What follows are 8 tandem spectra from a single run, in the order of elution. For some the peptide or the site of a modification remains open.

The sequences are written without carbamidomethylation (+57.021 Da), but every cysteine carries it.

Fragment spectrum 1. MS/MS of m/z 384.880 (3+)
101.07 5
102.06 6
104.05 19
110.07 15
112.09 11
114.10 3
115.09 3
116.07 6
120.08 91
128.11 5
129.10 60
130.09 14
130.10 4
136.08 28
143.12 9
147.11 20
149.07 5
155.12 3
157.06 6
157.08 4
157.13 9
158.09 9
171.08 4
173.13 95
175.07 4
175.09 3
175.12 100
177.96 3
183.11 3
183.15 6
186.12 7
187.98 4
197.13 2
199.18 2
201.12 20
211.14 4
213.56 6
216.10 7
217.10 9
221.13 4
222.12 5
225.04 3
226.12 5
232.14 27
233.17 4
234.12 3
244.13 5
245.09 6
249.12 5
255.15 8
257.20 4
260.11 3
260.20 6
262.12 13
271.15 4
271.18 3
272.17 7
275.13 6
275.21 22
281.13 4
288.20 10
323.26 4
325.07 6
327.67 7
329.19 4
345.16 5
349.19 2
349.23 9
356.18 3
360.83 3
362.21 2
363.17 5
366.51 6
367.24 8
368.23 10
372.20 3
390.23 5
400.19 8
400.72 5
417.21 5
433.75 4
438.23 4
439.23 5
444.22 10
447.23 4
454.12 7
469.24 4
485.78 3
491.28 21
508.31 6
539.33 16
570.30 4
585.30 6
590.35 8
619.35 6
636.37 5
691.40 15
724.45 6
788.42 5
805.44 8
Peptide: SLFNTVTDKK
Confidence: confident
Next best: none found
Interpreted peaks:
120.08 immonium F
129.10 y1-H2O
130.09 y1-NH3
147.11 y1
173.13 a2
183.11 b2-H2O
201.12 b2
257.20 y2-H2O
275.21 y2
363.17 int. FNT
390.23 y3
444.22 b4-H2O
491.28 y4
590.35 y5
691.40 y6
788.42 y7-NH3
805.44 y7

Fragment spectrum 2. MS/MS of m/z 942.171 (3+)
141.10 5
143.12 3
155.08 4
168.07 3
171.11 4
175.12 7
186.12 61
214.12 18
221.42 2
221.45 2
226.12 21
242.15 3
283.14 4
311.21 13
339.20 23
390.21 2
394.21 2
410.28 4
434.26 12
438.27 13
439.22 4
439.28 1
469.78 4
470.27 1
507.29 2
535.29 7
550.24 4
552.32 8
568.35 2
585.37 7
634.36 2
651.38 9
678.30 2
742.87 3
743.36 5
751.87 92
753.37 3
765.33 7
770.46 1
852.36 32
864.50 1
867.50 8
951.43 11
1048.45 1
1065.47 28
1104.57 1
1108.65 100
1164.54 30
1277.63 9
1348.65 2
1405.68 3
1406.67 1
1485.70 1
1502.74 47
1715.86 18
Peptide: SQ[+0.9840]IVARGLIARGVPGAIVNVSSQCSQR
Confidence: tentative
Next best: SQIVARGLIARGVPGAIVNVSSQCSQR with an M+1 precursor, tentative
Interpreted peaks, assuming the first:
143.12 int. VA-CO
155.08 int. PG
171.11 int. VA
175.12 y1
186.12 int. VN-CO
214.12 int. VN
226.12 int. PGA
242.15 int. GAI
339.20 int. PGAI
390.21 y3
438.27 int. PGAIV
550.24 y4
552.32 int. PGAIVN
678.30 y5
742.87 y14-H2O 2+
743.36 y14-NH3 2+
751.87 y14 2+
765.33 y6
852.36 y7
951.43 y8
1048.45 y9-NH3
1065.47 y9
1164.54 y10
1277.63 y11
1348.65 y12
1405.68 y13
1485.70 y14-NH3
1502.74 y14

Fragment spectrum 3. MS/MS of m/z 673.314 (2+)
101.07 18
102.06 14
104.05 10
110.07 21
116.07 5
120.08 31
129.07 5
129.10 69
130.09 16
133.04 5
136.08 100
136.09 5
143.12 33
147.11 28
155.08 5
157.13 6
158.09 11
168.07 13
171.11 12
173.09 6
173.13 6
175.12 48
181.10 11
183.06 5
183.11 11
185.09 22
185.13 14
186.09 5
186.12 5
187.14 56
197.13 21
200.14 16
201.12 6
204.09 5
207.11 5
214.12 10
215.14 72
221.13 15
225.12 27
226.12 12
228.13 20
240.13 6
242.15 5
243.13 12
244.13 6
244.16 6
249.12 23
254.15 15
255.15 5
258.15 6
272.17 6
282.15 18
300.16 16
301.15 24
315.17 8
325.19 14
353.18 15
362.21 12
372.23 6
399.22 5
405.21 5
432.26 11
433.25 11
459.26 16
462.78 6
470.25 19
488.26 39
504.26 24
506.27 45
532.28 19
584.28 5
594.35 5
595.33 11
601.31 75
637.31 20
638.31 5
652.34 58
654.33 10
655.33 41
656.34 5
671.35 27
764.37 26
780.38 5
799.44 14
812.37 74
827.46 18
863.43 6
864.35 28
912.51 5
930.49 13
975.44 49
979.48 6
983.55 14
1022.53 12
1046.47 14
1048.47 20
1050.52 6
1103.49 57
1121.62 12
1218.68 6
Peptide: ELGAYCGYSAVR
Confidence: confident
Next best: none found
Interpreted peaks:
102.06 a1
133.04 immonium C(cam)
136.08 immonium Y
158.09 y1-NH3
175.12 y1
215.14 a2
225.12 b2-H2O
240.13 int. SAV-H2O
242.15 int. LGA
243.13 b2
258.15 int. SAV
282.15 b3-H2O
300.16 b3
353.18 b4-H2O
405.21 int. LGAY
432.26 y4
595.33 y5
652.34 y6
812.37 y7
975.44 y8
1046.47 y9
1103.49 y10

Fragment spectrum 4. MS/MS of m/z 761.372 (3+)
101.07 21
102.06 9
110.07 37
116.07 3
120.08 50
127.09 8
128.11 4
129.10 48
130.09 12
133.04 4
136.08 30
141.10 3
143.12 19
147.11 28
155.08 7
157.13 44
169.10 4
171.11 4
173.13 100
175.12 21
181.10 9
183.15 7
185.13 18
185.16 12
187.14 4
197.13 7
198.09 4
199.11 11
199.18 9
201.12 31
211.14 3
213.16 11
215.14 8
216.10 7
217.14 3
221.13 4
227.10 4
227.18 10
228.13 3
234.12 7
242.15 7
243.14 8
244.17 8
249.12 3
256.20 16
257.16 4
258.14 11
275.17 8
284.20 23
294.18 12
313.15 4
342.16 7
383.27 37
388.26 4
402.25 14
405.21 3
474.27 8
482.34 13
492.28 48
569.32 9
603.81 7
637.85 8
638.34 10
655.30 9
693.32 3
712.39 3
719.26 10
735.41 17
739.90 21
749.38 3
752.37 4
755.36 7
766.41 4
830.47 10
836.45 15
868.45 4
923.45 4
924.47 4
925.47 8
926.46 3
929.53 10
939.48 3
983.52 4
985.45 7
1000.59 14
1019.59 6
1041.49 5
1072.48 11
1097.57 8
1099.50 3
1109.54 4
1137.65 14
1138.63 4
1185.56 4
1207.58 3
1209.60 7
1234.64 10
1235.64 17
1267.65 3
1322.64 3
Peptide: TVTSSEHLCGINFTGSVPTFK
Confidence: fairly confident
Next best: none found
Interpreted peaks:
102.06 immonium E
110.07 immonium H
120.08 immonium F
129.10 y1-H2O
130.09 y1-NH3
133.04 immonium C(cam)
147.11 y1
173.13 a2
201.12 b2
294.18 y2
474.27 y4-H2O
492.28 y4
735.41 y7
836.45 y8
983.52 y9
1041.49 y19 2+
1072.48 b10
1097.57 y10
1185.56 b11

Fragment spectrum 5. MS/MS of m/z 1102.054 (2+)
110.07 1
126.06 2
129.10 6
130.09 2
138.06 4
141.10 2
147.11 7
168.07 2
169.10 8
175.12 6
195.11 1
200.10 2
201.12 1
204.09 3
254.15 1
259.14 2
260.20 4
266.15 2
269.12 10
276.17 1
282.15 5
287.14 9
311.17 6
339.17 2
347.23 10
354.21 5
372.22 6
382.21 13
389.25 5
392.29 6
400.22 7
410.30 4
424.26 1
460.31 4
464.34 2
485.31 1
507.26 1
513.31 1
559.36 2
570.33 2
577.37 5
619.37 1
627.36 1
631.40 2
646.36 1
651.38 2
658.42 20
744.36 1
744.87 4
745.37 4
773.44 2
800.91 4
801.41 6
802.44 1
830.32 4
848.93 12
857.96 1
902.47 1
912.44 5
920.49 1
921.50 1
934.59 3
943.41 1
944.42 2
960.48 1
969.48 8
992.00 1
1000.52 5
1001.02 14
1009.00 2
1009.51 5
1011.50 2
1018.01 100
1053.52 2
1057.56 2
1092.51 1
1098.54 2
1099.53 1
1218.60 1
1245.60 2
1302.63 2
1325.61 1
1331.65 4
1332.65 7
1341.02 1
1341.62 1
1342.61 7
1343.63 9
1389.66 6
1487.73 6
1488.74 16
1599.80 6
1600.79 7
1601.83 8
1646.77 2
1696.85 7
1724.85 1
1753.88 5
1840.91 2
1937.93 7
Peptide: PAPPSGPPISGFSVGSTYDITR
Confidence: confident
Next best: none found
Interpreted peaks:
141.10 a2
169.10 b2
175.12 y1
195.11 int. PP
201.12 int. IS
259.14 y2-NH3
266.15 b3
276.17 y2
282.15 int. PPS
339.17 int. PPSG
372.22 y3-NH3
389.25 y3
507.26 b6
848.93 y16 2+
912.44 y8
960.48 y19-H2O 2+
969.48 y19 2+
1009.00 y20-H2O 2+
1009.51 y20-NH3 2+
1011.50 y9
1018.01 y20 2+
1053.52 y21 2+
1098.54 y10
1245.60 y11
1302.63 y12
1389.66 y13
1599.80 y15
1696.85 y16
1753.88 y17
1840.91 y18
1937.93 y19

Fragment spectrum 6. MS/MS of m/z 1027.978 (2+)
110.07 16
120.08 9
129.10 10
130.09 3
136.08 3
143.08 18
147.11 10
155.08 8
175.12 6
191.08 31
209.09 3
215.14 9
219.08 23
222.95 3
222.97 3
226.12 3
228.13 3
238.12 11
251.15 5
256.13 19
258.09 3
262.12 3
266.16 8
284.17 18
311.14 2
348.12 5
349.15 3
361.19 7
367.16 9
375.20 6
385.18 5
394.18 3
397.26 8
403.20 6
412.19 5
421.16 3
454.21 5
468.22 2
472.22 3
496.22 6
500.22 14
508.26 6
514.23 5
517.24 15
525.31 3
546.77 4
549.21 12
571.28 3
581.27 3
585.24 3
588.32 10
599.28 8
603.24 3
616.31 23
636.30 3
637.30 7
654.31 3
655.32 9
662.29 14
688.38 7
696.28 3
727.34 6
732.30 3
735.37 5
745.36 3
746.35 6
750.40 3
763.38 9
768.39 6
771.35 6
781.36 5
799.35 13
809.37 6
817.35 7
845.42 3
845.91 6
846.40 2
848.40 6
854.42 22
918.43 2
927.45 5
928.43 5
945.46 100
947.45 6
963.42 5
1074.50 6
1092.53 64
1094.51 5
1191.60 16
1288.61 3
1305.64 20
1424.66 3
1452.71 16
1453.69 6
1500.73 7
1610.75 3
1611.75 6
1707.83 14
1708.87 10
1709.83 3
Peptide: SMEPGTFNVFPCYQLHK
Confidence: confident
Next best: none found
Interpreted peaks:
110.07 immonium H
120.08 immonium F
129.10 y1-H2O
130.09 y1-NH3
136.08 immonium Y
147.11 y1
155.08 int. PG
191.08 a2
219.08 b2
238.12 int. PGT-H2O
251.15 int. LH
256.13 int. PGT
258.09 int. PC
262.12 int. FN
266.16 y2-H2O
284.17 y2
348.12 b3
361.19 int. FNV
397.26 y3
403.20 int. PGTF
421.16 int. PCY
517.24 int. PGTFN
525.31 y4
546.77 y8 2+
549.21 int. PCYQ
585.24 b6-H2O
603.24 b6
616.31 int. PGTFNV
662.29 int. PCYQL
688.38 y5
732.30 b7-H2O
799.35 int. PCYQLH
845.42 y14-H2O 2+
845.91 y14-NH3 2+
848.40 y6
854.42 y14 2+
928.43 y7-NH3
945.46 y7
963.42 b9
1092.53 y8
1191.60 y9
1288.61 y10-NH3
1305.64 y10
1452.71 y11
1707.83 y14

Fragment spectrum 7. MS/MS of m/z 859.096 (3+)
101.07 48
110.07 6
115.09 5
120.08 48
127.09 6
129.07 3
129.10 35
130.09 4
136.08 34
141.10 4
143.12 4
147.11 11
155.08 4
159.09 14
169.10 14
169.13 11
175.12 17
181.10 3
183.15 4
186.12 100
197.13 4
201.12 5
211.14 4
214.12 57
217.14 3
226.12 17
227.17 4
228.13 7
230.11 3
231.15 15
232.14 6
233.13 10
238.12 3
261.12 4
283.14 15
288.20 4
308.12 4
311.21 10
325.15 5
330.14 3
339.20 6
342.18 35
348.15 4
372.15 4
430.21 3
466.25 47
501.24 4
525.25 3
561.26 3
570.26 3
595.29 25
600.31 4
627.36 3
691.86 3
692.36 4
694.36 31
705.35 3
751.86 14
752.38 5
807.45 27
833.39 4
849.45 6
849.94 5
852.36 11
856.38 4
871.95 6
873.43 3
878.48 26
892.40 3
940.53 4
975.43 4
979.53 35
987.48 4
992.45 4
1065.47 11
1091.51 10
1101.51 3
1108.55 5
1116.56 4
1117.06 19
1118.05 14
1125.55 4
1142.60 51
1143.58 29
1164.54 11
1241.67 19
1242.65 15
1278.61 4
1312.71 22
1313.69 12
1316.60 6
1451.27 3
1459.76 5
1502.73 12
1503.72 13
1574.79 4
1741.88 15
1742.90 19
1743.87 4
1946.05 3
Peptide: NVQPYSGSPAN[+0.9840]FAVYTALVEPHGR
Confidence: tentative
Next best: NVQPYSGSPANFAVYTALVEPHGR with an M+1 precursor, tentative
Interpreted peaks, assuming the first:
101.07 immonium Q
110.07 immonium H
120.08 immonium F
136.08 immonium Y
141.10 int. PA-CO
169.10 int. PA
175.12 y1
186.12 a2
214.12 b2
226.12 int. QP
228.13 int. VQ
232.14 y2
233.13 int. PY-CO
261.12 int. PY
308.12 int. YSG
325.15 b3-NH3
330.14 int. PYS-H2O
342.18 b3
348.15 int. PYS
466.25 y4
595.29 y5
694.36 y6
807.45 y7
833.39 b8
871.95 y16 2+
878.48 y8
979.53 y9
987.48 y19 2+
1108.55 y21-H2O 2+
1125.55 y10-NH3
1142.60 y10
1241.67 y11
1312.71 y12
1316.60 b13-H2O
1459.76 y13
1574.79 y14
1742.90 y16

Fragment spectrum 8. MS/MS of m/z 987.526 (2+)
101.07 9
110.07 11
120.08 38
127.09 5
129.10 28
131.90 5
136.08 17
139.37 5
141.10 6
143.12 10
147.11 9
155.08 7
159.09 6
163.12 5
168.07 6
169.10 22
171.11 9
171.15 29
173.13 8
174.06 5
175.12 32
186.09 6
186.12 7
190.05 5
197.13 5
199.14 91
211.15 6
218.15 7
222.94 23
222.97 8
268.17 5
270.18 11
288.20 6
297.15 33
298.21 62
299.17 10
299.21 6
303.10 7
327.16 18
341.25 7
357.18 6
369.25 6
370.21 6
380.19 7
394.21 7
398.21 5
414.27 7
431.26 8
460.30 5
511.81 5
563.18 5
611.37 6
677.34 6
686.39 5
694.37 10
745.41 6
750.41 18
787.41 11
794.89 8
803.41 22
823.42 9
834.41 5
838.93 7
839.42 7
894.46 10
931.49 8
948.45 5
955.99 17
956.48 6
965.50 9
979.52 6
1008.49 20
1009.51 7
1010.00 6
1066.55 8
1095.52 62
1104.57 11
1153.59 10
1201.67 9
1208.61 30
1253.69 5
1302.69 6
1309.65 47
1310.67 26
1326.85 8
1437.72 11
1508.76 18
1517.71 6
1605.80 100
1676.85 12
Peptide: VVVAPAQTLSNAEFQMLR
Confidence: confident
Next best: none found
Interpreted peaks:
101.07 immonium Q
120.08 immonium F
141.10 int. AP-CO
143.12 int. VA-CO
169.10 int. AP
171.11 int. VA
171.15 a2
175.12 y1
186.09 int. NA
199.14 b2
268.17 int. VAP
270.18 int. VVA
288.20 y2
297.15 int. PAQ
298.21 b3
341.25 a4
369.25 b4
398.21 int. PAQT
677.34 y5-NH3
694.37 y5
794.89 y14-NH3 2+
803.41 y14 2+
823.42 y6
838.93 y15 2+
894.46 y7
1008.49 y8
1095.52 y9
1208.61 y10
1309.65 y11
1437.72 y12
1508.76 y13
1605.80 y14
1676.85 y15

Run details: The sample was prepared from Homo sapiens. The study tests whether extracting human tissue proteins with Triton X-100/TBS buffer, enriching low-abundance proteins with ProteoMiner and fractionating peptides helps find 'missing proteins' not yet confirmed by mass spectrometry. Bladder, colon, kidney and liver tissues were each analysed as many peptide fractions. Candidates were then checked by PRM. Conditions of this sample: material: liver tissue; method: LC-MS/MS, Q Exactive HF. Method used for fragmentation: HCD.